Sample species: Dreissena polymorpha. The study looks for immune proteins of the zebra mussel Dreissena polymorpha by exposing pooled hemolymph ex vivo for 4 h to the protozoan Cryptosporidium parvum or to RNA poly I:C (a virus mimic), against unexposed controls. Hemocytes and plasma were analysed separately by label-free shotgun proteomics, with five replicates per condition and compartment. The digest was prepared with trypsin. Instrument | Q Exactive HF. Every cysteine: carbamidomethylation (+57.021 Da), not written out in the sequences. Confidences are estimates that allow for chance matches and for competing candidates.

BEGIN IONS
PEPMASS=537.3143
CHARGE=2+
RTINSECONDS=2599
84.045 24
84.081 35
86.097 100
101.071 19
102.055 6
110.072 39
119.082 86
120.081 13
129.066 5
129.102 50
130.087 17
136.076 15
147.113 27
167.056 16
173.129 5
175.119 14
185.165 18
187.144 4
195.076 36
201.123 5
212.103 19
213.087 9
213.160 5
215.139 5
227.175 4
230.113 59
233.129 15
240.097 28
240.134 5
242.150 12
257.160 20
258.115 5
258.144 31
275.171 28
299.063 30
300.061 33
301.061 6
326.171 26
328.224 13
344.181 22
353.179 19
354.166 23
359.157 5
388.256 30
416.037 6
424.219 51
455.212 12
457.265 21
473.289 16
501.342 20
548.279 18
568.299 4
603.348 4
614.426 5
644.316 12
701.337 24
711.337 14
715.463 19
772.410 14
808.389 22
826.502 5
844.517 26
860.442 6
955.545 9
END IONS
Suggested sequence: TQETLLIQK
Match confidence: secure
Calculated mass: 1072.6128 Da | Mass error: +1.1 ppm | Explained intensity: 50% | Bonds covered: 7 of 8 | Precursor neutral mass: 1072.614 Da
Fragment matches: imm(L/I) 86.097, b2 230.113, y1-H2O 129.102, imm(K-NH3) 84.081, y2-NH3 258.144, y3 388.256, y2 275.171, y1 147.113, y7 844.517, internal-ETL-H2O 326.171, imm(E-H2O) 84.045, internal-ETL 344.181, internal-ETLL 457.265, y4 501.342, y2-H2O 257.160, b2-H2O 212.103, imm(Q) 101.071, y6 715.463, y1-NH3 130.087, internal-TLL 328.224, b2-NH3 213.087, y8-NH3 955.545, imm(E) 102.055, b3 359.157, y7-H2O 826.502, y5 614.426